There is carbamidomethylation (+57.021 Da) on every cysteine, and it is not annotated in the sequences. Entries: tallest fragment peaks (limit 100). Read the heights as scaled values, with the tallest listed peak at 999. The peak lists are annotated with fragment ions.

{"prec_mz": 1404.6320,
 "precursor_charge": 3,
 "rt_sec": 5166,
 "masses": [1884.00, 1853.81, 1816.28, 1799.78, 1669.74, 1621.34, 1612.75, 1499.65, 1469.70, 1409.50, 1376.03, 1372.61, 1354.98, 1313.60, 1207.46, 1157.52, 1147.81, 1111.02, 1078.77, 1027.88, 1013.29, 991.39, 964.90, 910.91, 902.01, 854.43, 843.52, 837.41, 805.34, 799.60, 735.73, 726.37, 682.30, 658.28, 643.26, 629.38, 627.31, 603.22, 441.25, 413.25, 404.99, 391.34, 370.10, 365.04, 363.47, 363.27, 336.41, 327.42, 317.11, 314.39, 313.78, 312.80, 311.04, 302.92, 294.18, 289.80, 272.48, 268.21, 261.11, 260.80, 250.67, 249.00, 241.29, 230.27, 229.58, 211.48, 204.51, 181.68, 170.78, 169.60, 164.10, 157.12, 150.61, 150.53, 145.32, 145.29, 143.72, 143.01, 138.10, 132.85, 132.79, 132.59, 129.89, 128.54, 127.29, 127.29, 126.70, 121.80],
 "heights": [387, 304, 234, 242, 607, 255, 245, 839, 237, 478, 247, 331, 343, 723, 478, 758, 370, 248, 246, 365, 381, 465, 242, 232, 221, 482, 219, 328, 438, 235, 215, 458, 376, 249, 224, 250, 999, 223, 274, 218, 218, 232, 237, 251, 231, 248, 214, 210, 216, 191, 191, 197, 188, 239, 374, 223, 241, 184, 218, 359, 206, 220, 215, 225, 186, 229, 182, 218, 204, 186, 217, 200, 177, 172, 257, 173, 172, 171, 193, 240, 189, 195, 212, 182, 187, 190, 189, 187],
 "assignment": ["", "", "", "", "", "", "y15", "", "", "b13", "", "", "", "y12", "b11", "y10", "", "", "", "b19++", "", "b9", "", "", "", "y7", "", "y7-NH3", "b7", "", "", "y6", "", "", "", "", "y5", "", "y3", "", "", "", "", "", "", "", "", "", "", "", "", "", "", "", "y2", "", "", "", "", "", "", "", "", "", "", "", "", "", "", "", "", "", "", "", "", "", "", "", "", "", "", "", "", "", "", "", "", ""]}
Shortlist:
- DYGPRTDADSESDNSDNNTIFVQGLGEGVSTDQVGEFFK via the M+1 peak - 0.60
Measured neutral mass: 4210.874 Da (M+1 peak)

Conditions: Sample from Homo sapiens. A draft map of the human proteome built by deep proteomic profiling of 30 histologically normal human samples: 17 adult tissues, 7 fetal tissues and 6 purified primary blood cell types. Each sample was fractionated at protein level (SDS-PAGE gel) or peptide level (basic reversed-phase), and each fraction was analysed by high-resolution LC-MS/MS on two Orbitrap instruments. Recorded for this sample: clinical group: histologically normal; time: fetal; material: liver; extract: basic reversed-phase peptide fractionation; method: basic reversed-phase fractionation, LTQ Orbitrap Elite; fraction: 16. The digestion used trypsin. The technique used to fragment the peptides was HCD.